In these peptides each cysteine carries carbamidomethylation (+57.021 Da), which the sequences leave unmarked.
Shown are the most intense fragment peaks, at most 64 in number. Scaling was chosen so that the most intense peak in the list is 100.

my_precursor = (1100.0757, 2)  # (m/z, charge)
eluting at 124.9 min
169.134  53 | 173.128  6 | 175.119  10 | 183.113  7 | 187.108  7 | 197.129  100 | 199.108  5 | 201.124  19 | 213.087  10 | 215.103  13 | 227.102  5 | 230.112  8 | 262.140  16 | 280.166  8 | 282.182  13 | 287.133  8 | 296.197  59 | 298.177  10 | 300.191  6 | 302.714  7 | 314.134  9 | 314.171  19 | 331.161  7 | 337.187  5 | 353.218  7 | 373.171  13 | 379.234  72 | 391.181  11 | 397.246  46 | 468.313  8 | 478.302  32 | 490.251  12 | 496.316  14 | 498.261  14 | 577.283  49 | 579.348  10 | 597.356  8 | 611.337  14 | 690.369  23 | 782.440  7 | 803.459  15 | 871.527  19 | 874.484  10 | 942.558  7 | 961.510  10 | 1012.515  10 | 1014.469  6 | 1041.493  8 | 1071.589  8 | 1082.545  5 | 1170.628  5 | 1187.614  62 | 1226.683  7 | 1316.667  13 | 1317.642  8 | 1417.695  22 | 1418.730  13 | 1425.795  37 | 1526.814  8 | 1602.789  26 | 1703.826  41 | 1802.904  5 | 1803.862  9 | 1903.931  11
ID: PVVTVTGQTEPESALISVEDK (near certain)
Chemical formula: C95H159N23O36
Calculated mass: 2198.1318 Da
Mass error: +2.3 ppm
Matched intensity: 77%
Bond coverage: 16 of 20
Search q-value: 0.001
Taxon: Caenorhabditis elegans
Observed mass: 2198.137 Da
Annotated peaks: b2 = 197.129, b4-H2O = 379.234, y11 = 1187.614, b3 = 296.197, a2 = 169.134, y5 = 577.283, b4 = 397.246, y16 = 1703.826, b5-H2O = 478.302, y15 = 1602.789, y6 = 690.369, y13 = 1417.695, VT internal = 201.124, y2 = 262.140, y7 = 803.459, PESALI internal = 611.337, b5 = 496.316, y3-H2O = 373.171, y12 = 1316.667, VVT-H2O internal = 282.182, y4 = 490.251, y3 = 391.181, y18 = 1903.931, y8 = 874.484, y9 = 961.510, b10 = 1012.515, b6-H2O = 579.348, PES internal = 314.134, b6 = 597.356, TGQ internal = 287.133, QT internal = 230.112, VT-H2O internal = 183.113, SV internal = 187.108, b8 = 782.440, VT-CO internal = 173.128, VVT internal = 300.191, y17 = 1802.904, EP-CO internal = 199.108, EP internal = 227.102

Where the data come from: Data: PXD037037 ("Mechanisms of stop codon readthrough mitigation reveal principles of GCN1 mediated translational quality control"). The study covers Caenorhabditis elegans and Homo sapiens. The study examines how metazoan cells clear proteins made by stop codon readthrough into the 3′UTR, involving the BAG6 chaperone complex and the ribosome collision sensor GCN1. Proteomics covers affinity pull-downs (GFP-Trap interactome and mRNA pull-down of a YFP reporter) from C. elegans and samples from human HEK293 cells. Peptides were produced with trypsin as the protease. How were the spectra acquired? On Q Exactive HF, using HCD.